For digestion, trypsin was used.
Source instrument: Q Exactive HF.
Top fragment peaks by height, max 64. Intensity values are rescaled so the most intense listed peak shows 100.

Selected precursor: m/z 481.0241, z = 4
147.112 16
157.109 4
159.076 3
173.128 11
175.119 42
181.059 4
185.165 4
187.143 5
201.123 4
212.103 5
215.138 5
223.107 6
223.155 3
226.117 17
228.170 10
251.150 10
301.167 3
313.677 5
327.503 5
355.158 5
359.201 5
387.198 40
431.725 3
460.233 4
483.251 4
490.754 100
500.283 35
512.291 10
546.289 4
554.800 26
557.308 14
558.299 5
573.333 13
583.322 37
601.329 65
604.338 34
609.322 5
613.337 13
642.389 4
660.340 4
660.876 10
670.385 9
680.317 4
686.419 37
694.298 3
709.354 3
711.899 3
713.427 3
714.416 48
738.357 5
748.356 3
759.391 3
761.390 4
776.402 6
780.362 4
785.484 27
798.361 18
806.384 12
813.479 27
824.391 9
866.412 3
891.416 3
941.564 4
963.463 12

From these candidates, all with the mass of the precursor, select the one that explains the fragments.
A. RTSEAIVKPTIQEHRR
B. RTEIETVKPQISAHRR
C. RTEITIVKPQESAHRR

Option C, RTEITIVKPQESAHRR.

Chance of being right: 99%
Ions assigned: y1-18 = 157.109, int(SA) = 159.076, y1 = 175.119, int(IT-28) = 187.143, int(IT) = 215.138, int(PQ) = 226.117, int(VK) = 228.170, b5^2 = 301.167, y5^2 = 313.677, y8^3 = 327.503, int(PQE) = 355.158, a3 = 359.201, b3 = 387.198, b4-17 = 483.251, y8^2 = 490.754, b4 = 500.283, y13^3 = 512.291, y9-17^2 = 546.289, y9^2 = 554.800, a5 = 573.333, b5-18 = 583.322, b5 = 601.329, y10^2 = 604.338, y5-17 = 609.322, y11^2 = 660.876, a6 = 686.419, b6 = 714.416, y6-17 = 738.357, a7 = 785.484, b7 = 813.479, y7-17 = 866.412, b8 = 941.564, y8-17 = 963.463